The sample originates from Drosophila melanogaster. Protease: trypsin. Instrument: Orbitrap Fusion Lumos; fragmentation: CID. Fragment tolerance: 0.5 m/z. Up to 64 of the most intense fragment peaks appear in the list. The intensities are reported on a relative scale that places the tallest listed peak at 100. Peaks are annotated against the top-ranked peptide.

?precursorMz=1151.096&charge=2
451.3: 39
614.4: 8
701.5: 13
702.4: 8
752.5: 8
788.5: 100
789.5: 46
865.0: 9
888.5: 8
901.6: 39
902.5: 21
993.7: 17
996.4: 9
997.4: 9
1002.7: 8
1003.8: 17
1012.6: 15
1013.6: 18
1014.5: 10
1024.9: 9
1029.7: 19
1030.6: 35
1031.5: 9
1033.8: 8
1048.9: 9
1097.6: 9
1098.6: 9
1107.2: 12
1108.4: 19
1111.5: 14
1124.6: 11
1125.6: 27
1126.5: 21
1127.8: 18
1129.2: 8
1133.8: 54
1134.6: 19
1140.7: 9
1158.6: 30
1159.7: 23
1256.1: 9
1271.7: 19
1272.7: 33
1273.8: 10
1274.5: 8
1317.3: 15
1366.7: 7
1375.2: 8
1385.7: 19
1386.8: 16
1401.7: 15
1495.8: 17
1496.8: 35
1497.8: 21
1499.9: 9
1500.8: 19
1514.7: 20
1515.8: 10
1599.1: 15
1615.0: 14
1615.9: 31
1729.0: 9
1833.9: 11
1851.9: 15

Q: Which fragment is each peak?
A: 451.3 is y1 +K[+304.2071], 614.4 is y2 +Y, 701.5 is y3 +S, 788.5 is y4 +S, 901.6 is y5 +I, 1029.7 is y6 +Q, 1158.6 is y7 +E, 1271.7 is y8 +I, 1385.7 is y9 +N, 1499.9 is y10 +N, 1615.0 is y11 +D, 1030.6 is b9, 1272.7 is b11 +IE, 1012.6 is y6-NH3, 1140.7 is y7-H2O, 1013.6 is b9-NH3, 1125.6 is b10-H2O, 1495.8 is b13-H2O, 1496.8 is b13-NH3, 1833.9 is b16-NH3, 888.5 is a8, 789.5 is y4 isotope, 902.5 is y5 isotope, 1014.5 is b9-NH3 isotope, 1031.5 is b9 isotope, 1126.5 is b10-H2O isotope, 1159.7 is y7 isotope, 1273.8 is b11 isotope, 1386.8 is y9 isotope, 1497.8 is b13-NH3 isotope

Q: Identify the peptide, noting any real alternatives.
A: ELTTEIDNNIEQISSYK[+304.2071]
Confidence: confident
Close rivals: -

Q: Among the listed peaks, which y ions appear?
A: y1, y2, y3, y4, y5, y6, y7, y8, y9, y10 and y11.

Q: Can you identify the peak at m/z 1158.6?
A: m/z 1158.6 is due to y7, that is, the last 7 residues (EQISSYK), charge 1+.